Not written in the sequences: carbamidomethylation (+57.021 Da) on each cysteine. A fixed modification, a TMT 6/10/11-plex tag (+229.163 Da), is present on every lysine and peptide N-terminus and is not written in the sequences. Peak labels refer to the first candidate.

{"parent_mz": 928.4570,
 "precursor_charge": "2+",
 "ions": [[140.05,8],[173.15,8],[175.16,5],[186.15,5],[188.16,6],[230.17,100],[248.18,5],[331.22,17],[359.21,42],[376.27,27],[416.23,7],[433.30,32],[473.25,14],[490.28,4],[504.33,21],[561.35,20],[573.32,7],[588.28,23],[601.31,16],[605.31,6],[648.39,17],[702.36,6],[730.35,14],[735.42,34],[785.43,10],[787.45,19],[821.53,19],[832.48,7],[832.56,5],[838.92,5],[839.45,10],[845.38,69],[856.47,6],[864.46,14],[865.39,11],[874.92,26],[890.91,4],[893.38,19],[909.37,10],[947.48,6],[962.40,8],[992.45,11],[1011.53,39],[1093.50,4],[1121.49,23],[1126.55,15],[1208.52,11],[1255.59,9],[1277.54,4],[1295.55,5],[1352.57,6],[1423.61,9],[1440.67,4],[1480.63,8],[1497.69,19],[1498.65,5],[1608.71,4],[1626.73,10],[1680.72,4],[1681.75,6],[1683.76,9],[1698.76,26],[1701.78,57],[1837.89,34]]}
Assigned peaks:
* 376.27 = y1 +K
* 433.30 = y2 +G
* 504.33 = y3 +A
* 561.35 = y4 +G
* 648.39 = y5 +S
* 735.42 = y6 +S
* 864.46 = y7 +E
* 1011.53 = y8 +F
* 1126.55 = y9 +D
* 1255.59 = y10 +E
* 1440.67 = y12 +GQ
* 1497.69 = y13 +G
* 359.21 = b1 +E
* 416.23 = b2 +G
* 473.25 = b3 +G
* 601.31 = b4 +Q
* 730.35 = b5 +E
* 845.38 = b6 +D
* 992.45 = b7 +F
* 1121.49 = b8 +E
* 1208.52 = b9 +S
* 1295.55 = b10 +S
* 1352.57 = b11 +G
* 1423.61 = b12 +A
* 1480.63 = b13 +G
* 1277.54 = b10-H2O
* 331.22 = a1
* 573.32 = a4
* 702.36 = a5
* 1093.50 = a8
* 230.17 = intact tag
Proposed sequence: EGGQEDFESSGAGK (prob. 0.99)
Mods: only the fixed ones
Molecular formula: C72[13C]8H124N18[15N]2O30
Calculated monoisotopic mass: 1854.9001 Da
Precursor mass error: -0.4 ppm
Matched intensity: 62%
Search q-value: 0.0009
Neutral mass: 1854.899 Da
Peptide ends: one end was not made by the enzyme
Order taken from the database: none

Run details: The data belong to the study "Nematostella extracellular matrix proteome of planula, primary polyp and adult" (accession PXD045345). The sample originates from Nematostella vectensis. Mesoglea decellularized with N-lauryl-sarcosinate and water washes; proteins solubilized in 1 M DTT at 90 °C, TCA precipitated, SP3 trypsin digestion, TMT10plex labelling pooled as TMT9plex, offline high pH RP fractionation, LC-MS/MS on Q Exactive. Conditions of this sample: material: decellularized mesoglea (extracellular matrix). Proteolysis was carried out with trypsin. The instrument used was Q Exactive.